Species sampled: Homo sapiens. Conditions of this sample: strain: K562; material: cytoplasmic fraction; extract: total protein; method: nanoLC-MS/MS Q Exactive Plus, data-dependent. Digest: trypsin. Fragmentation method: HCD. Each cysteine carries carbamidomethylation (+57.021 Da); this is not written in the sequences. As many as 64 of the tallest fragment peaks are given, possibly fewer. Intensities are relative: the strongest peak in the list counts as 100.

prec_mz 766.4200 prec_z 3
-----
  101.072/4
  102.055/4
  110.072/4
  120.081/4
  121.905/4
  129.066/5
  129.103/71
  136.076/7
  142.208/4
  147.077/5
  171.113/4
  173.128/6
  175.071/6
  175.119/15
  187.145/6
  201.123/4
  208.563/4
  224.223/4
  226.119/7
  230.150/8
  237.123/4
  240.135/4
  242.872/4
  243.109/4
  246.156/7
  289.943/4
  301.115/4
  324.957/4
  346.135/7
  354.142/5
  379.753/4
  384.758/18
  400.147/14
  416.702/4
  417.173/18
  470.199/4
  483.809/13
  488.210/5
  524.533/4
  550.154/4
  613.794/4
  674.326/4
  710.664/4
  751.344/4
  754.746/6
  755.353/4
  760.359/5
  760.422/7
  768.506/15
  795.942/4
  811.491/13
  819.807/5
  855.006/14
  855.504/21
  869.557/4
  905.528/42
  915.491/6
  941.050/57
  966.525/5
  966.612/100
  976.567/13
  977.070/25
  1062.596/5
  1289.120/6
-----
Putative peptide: SSGNAATSGNAATKIPTPIVGVKR [90%]
Modified residues: none
Chemical formula: C97H169N31O33
Error: -5.1 ppm
Matched intensity: 63%
Bond coverage: 10 of 23
Taxon: Homo sapiens
Neutral mass: 2296.238 Da
Ions assigned:
-----
  101.072/4 <none>
  102.055/4 <none>
  110.072/4 <none>
  120.081/4 <none>
  121.905/4 <none>
  129.066/5 <none>
  129.103/71 <none>
  136.076/7 <none>
  142.208/4 <none>
  147.077/5 <a2>
  171.113/4 <none>
  173.128/6 <none>
  175.071/6 <b2>
  175.119/15 <y1>
  187.145/6 <none>
  201.123/4 <none>
  208.563/4 <none>
  224.223/4 <none>
  226.119/7 <none>
  230.150/8 <int(TK)>
  237.123/4 <none>
  240.135/4 <none>
  242.872/4 <none>
  243.109/4 <int(GNA)>
  246.156/7 <none>
  289.943/4 <none>
  301.115/4 <none>
  324.957/4 <none>
  346.135/7 <b4>
  354.142/5 <none>
  379.753/4 <none>
  384.758/18 <y7^2>
  400.147/14 <b5-NH3>
  416.702/4 <none>
  417.173/18 <b5>
  470.199/4 <b6-H2O>
  483.809/13 <y9^2>
  488.210/5 <b6>
  524.533/4 <none>
  550.154/4 <none>
  613.794/4 <none>
  674.326/4 <none>
  710.664/4 <none>
  751.344/4 <none>
  754.746/6 <none>
  755.353/4 <none>
  760.359/5 <none>
  760.422/7 <p-H2O^3>
  768.506/15 <y7>
  795.942/4 <none>
  811.491/13 <y16^2>
  819.807/5 <none>
  855.006/14 <y17^2>
  855.504/21 <y17^2 M+1>
  869.557/4 <y8>
  905.528/42 <y18^2>
  915.491/6 <none>
  941.050/57 <y19^2>
  966.525/5 <none>
  966.612/100 <y9>
  976.567/13 <y20^2>
  977.070/25 <y20^2 M+1>
  1062.596/5 <none>
  1289.120/6 <none>
-----